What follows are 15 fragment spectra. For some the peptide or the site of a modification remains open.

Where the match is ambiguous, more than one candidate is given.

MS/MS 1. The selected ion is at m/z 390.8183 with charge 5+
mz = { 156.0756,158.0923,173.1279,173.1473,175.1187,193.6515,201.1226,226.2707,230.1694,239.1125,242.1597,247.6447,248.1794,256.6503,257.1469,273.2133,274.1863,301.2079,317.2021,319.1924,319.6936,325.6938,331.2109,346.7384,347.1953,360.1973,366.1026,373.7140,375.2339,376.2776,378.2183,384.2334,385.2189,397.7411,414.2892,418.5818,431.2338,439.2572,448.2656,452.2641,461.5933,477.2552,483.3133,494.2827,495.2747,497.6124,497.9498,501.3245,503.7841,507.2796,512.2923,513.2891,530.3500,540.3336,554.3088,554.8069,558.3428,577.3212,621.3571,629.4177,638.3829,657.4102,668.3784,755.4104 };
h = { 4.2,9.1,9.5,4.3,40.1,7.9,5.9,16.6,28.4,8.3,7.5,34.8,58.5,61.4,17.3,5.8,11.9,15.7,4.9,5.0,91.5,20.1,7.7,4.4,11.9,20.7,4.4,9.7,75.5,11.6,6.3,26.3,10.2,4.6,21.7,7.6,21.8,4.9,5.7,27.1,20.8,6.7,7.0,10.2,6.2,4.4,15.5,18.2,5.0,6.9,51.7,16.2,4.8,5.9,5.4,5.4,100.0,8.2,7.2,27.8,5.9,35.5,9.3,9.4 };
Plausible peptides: unassigned
Observed mass: 1949.055 Da

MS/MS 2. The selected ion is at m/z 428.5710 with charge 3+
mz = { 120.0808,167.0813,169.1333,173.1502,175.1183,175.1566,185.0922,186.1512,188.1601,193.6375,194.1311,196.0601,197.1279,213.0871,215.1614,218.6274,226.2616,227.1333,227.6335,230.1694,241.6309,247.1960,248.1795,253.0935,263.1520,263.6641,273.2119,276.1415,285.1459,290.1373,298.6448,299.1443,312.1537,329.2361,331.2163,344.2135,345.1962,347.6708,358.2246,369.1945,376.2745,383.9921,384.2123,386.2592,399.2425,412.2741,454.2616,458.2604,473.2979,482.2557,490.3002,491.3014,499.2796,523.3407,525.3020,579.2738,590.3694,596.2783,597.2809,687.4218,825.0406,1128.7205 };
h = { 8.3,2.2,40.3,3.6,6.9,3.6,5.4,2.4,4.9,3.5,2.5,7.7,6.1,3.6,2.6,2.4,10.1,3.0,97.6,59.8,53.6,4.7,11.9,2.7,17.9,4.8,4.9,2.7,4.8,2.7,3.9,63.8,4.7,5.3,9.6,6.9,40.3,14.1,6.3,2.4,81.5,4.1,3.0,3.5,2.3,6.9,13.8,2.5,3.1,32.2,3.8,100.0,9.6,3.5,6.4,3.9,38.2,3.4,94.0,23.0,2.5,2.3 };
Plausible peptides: no confident match
Observed mass: 1282.691 Da

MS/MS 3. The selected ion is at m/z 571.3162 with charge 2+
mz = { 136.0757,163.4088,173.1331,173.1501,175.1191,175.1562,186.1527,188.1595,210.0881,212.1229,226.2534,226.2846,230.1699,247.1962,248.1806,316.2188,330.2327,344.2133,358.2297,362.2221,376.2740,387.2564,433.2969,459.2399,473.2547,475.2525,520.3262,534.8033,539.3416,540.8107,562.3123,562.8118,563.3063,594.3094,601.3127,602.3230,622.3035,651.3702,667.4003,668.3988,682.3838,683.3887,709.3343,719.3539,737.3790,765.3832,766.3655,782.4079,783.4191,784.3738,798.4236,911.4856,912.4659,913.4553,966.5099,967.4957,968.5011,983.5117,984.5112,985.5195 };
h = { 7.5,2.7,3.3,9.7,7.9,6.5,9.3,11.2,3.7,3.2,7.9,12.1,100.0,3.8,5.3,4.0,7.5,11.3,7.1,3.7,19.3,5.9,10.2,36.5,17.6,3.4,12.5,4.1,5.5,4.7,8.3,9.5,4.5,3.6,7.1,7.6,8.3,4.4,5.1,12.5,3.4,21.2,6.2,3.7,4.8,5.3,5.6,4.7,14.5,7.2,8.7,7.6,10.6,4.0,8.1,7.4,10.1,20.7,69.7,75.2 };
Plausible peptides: no peptide assigned
Observed mass: 1140.618 Da

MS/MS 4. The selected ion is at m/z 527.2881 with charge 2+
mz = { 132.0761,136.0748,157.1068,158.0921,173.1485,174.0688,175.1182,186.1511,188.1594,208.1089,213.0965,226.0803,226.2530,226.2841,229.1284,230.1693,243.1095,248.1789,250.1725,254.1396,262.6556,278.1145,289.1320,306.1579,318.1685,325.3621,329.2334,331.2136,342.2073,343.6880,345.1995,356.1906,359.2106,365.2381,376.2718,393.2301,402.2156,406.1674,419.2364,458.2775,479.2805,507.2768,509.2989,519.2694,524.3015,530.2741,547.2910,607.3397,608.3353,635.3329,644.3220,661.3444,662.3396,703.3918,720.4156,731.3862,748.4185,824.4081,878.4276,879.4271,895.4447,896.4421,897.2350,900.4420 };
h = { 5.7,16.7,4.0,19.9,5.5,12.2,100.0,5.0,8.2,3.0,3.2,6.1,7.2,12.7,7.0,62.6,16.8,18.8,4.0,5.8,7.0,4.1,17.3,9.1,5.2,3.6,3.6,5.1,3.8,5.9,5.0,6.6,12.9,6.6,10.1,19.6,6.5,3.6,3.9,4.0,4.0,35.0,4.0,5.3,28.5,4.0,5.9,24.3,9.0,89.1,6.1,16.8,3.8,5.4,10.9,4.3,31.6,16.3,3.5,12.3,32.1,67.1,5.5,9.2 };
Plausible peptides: unassigned
Observed mass: 1052.562 Da

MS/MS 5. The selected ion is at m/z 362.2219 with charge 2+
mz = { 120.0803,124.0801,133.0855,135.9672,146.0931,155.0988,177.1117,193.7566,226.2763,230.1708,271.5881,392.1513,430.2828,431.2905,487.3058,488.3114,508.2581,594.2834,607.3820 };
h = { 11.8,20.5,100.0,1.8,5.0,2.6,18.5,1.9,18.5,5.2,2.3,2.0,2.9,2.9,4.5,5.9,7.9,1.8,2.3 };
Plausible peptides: unknown
Observed mass: 722.429 Da

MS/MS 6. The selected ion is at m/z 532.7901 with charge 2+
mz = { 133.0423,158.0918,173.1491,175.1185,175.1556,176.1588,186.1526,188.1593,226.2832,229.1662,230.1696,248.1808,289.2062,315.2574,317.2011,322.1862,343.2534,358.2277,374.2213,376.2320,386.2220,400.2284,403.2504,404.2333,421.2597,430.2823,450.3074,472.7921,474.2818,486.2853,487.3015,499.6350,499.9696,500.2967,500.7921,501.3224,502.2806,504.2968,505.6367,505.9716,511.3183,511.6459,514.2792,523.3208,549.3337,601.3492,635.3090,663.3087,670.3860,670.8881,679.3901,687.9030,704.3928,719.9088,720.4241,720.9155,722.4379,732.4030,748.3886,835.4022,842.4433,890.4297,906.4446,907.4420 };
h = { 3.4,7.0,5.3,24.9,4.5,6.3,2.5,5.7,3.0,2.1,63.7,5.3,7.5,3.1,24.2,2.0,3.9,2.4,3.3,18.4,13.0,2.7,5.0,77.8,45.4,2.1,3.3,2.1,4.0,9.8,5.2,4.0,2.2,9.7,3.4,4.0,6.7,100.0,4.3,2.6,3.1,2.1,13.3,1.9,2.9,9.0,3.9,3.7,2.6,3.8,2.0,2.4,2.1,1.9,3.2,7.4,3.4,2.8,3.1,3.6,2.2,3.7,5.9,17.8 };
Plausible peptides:
- (tmt)-SLGNMTGR 75%
- another sequence or form 25%
Observed mass: 1063.566 Da
Fragment ions: 158.0918 [y_1-NH3] | 175.1185 [y_1] | 230.1696 [tag ion] | 289.2062 [a_1] | 317.2011 [b_1] | 430.2823 [b_2] | 487.3015 [b_3] | 601.3492 [b_4] | 704.3928 [a_5] | 732.4030 [b_5] | 748.3886 [y_7]

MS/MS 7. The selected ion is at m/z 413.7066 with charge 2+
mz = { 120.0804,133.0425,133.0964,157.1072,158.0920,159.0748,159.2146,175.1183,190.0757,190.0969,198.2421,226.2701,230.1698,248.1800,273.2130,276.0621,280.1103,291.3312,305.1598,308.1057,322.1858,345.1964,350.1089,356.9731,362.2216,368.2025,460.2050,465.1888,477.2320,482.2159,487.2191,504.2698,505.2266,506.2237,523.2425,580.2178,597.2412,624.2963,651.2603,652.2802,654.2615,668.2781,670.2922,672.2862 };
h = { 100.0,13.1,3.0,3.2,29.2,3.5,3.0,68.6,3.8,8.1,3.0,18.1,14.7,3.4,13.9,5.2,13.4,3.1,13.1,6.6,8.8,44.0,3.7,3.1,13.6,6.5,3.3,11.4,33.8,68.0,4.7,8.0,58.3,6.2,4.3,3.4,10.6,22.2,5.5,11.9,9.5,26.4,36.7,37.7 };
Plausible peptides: unassigned
Observed mass: 825.399 Da

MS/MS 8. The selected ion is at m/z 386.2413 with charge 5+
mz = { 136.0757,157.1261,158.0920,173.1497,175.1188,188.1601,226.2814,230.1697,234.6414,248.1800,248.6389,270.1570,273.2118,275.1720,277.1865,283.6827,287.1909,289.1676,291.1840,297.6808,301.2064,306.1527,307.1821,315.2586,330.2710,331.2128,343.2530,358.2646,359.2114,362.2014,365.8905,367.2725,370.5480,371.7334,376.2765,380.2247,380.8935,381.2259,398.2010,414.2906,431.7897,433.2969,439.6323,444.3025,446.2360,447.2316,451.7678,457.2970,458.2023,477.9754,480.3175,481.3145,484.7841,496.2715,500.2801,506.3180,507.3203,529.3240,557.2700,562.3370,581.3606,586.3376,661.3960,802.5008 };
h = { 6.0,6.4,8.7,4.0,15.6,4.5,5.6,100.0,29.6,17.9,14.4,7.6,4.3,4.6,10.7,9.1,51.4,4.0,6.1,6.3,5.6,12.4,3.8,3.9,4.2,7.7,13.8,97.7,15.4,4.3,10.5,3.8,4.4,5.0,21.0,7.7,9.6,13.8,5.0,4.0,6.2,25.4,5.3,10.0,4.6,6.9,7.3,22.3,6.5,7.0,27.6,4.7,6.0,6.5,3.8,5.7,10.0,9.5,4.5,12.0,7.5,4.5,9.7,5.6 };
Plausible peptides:
- (tmt)-EHDK(tmt)PEK(tmt)K(tmt) 95%
Intensity explained: 48% | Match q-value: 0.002 | Source protein: TRAF3-interacting protein 1 (TRAF3IP1, Q8TDR0) | Position in protein: 298-305 | Observed mass: 1926.170 Da
Fragment ions: 230.1697 [tag ion] | 248.6389 [b_2(2+)] | 287.1909 [y_6(5+)] | 306.1527 [b_3(2+)] | 331.2128 [a_1] | 358.2646 [y_1-H2O] | 359.2114 [b_1] | 367.2725 [y_2(2+)] | 376.2765 [y_1] | 431.7897 [y_3(2+)] | 439.6323 [y_5(3+)] | 477.9754 [y_6(3+)] | 480.3175 [y_4(2+)] | 484.7841 [b_4(2+)] | 496.2715 [b_2]

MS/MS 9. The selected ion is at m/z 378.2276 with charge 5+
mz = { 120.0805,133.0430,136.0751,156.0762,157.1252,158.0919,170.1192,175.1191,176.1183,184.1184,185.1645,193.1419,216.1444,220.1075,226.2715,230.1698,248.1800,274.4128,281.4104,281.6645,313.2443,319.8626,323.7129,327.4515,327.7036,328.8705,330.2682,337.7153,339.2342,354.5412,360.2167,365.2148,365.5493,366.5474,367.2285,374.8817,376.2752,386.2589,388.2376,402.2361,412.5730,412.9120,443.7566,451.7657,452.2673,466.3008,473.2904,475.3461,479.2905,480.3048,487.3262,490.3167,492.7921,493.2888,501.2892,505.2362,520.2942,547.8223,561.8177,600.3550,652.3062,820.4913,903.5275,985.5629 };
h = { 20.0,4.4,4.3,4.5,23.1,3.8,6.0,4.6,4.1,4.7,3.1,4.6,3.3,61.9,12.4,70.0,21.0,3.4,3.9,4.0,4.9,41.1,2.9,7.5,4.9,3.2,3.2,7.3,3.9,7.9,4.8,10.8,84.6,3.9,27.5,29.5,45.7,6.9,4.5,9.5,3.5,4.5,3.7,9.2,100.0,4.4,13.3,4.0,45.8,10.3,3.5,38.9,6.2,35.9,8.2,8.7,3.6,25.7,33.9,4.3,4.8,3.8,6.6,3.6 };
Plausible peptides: unassigned
Observed mass: 1886.102 Da

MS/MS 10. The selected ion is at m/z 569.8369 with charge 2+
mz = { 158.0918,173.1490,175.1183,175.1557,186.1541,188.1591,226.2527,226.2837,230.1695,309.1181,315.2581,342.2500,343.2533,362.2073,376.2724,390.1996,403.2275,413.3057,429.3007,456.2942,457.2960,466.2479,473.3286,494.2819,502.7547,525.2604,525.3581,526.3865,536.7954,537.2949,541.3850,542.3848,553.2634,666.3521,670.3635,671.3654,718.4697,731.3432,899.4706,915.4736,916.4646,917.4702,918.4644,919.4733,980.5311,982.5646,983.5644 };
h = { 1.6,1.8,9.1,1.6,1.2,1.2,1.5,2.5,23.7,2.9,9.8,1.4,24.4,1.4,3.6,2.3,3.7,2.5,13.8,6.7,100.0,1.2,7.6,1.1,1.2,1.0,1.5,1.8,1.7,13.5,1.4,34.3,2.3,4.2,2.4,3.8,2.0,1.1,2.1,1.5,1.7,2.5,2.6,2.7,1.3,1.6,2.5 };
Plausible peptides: unidentified
Observed mass: 1137.659 Da

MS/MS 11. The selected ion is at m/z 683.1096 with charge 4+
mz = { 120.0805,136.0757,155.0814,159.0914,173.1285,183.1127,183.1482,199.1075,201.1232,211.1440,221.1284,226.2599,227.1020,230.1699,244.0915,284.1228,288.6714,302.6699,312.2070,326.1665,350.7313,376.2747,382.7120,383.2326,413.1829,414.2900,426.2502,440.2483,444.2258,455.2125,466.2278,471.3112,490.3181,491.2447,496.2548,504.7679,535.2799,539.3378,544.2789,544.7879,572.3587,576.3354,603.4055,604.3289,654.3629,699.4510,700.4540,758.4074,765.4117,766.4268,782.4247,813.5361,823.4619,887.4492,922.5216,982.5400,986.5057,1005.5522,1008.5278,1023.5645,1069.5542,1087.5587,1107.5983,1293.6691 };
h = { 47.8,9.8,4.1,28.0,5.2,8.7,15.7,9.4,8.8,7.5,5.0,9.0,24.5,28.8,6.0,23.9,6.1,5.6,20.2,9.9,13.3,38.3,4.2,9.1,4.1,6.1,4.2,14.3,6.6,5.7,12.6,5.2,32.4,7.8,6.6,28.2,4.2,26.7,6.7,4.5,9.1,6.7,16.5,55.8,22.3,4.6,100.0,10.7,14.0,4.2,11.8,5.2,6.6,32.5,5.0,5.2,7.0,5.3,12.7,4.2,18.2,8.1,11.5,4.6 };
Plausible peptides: not identified
Observed mass: 2728.409 Da

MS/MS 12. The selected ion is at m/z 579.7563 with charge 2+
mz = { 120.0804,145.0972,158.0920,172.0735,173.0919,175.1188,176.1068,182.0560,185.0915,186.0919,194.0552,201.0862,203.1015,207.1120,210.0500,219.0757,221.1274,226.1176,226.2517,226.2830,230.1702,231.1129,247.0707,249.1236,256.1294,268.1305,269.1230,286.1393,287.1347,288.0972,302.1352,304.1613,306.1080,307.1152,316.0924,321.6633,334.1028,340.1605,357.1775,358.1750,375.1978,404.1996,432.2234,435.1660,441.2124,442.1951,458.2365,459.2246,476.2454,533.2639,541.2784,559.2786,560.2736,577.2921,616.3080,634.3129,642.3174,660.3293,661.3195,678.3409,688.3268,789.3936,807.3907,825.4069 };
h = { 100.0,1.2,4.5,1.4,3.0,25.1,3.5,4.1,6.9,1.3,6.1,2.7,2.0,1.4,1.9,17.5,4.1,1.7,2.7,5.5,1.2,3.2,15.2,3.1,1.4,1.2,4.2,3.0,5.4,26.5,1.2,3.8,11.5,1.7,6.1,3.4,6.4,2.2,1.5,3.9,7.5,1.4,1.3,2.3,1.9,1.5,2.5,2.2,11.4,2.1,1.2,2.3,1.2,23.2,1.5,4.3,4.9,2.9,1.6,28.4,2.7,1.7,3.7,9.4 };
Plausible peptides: not identified
Observed mass: 1157.498 Da

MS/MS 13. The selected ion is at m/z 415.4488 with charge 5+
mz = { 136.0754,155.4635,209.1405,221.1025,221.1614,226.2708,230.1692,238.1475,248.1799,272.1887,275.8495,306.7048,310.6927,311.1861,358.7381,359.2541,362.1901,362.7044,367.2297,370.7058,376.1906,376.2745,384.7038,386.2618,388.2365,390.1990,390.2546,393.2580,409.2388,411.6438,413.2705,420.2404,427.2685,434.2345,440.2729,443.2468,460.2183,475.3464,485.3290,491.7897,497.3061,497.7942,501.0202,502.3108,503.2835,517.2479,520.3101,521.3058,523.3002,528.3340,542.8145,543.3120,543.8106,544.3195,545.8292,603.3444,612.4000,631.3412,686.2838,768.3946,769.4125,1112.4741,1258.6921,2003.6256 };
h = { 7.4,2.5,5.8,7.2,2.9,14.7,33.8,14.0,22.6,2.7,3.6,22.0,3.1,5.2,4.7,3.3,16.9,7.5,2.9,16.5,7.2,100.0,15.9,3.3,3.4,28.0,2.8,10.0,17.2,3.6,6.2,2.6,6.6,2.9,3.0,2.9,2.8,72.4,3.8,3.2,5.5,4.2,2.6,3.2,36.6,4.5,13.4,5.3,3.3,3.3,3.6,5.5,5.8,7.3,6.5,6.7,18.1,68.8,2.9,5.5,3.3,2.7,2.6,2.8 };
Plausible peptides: unidentified
Observed mass: 2072.208 Da

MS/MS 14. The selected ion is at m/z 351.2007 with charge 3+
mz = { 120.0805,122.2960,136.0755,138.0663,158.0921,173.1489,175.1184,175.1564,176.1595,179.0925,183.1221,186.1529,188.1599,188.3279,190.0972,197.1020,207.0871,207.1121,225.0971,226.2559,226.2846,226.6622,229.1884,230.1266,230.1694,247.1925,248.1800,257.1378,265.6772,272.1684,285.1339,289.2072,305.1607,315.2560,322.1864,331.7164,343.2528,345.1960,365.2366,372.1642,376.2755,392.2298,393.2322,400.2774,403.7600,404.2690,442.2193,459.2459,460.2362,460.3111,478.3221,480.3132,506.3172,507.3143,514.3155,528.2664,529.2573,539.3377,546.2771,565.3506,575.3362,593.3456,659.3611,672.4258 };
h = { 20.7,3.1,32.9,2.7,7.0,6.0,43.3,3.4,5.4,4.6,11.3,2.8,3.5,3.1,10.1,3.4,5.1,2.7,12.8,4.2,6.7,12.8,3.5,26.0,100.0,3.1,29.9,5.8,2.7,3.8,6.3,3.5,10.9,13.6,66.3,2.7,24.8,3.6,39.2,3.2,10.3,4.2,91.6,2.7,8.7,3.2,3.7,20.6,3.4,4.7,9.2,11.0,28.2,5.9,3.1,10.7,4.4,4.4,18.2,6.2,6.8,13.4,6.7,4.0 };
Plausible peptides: no confident match
Observed mass: 1050.580 Da

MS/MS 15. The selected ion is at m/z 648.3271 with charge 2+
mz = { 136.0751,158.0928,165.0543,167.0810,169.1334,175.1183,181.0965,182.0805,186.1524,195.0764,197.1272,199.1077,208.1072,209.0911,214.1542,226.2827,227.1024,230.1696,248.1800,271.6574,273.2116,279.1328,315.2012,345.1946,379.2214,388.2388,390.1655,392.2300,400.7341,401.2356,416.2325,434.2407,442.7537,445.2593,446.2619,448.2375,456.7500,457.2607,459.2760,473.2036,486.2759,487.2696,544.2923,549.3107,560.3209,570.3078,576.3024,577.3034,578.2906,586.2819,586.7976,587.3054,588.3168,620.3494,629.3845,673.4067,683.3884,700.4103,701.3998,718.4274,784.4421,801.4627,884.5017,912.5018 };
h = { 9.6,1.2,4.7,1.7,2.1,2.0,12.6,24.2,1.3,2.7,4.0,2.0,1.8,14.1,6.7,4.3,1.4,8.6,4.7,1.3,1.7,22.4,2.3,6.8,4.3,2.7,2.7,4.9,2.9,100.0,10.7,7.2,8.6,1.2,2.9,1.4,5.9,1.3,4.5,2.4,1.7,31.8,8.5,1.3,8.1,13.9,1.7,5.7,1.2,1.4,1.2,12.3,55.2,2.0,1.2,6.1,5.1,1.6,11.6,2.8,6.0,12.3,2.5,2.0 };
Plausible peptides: unidentified
Observed mass: 1294.640 Da

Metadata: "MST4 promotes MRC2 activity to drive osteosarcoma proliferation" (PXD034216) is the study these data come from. Sample species: Homo sapiens. Sample conditions: strain: SaOS-2; material: osteosarcoma cells; tmt mix: MST4 overexpression and empty vector control, three replicates each. The proteins were cleaved with trypsin. The instrument was Orbitrap Fusion, and the fragmentation method was HCD.